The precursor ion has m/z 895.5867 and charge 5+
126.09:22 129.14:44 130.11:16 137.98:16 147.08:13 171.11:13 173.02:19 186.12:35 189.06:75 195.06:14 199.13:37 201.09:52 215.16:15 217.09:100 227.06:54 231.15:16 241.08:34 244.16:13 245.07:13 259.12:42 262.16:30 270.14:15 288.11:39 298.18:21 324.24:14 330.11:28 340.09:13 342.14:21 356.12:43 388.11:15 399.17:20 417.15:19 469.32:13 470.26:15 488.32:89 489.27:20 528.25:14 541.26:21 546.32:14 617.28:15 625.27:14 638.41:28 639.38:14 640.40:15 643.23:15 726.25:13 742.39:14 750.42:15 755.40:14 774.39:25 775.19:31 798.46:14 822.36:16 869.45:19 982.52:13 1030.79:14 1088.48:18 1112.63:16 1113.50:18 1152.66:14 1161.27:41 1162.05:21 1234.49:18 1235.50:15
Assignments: no assignments
Likeliest peptide: unknown

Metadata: Sampled organism(s): Mus musculus. Instrument: Orbitrap Fusion Lumos. MS2 resolution: low (0.5 m/z tolerance).